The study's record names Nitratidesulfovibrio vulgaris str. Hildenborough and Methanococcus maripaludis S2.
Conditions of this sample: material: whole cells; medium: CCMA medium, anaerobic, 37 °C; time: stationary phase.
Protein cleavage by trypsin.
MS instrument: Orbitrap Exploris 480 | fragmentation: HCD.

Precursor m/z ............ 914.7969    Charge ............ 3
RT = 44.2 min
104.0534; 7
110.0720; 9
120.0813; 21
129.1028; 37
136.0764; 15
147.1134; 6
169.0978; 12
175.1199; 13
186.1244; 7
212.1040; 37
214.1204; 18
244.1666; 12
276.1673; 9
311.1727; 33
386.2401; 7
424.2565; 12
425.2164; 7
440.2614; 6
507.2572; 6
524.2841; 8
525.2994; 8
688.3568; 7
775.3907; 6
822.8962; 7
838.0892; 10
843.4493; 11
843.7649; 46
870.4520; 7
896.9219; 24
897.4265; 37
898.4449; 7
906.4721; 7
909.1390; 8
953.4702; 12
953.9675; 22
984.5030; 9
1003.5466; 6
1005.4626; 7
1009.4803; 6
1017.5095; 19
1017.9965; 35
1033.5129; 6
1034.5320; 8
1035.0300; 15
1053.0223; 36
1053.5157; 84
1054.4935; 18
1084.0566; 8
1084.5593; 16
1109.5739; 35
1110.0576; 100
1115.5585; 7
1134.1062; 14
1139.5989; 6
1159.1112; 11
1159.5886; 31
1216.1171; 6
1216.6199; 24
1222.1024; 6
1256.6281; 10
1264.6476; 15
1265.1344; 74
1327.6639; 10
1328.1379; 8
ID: VNPNVLAQ(deam)IGNMDRGEVTEWLETR
Confidence: 60%
Next best: VNPNVLAQIGN(deam)MDRGEVTEWLETR - 25%
Same sequence; the site is what is uncertain.
From protein: Ser/Thr protein phosphatase family protein (DVU_0367, Q72F48)
Taxon: Nitratidesulfovibrio vulgaris
Neutral mass: 2741.369 Da
Annotation, taking the likeliest candidate:
175.1199,y1
276.1673,y2
688.3568,y11^2+
896.9219,y15^2+
953.4702,y16^2+
1017.9965,y17^2+
1053.5157,y18^2+
1110.0576,y19^2+
1159.5886,y20^2+
1216.6199,y21^2+
1265.1344,y22^2+
214.1204,b2
311.1727,b3
425.2164,b4
524.2841,b5
1009.4803,y17-NH3^2+
1256.6281,y22-NH3^2+
507.2572,b5-NH3
186.1244,a2
212.1040,NP internal
424.2565,PNVL internal
104.0534,immonium M
897.4265,y15^2+ M+1
953.9675,y16^2+ M+1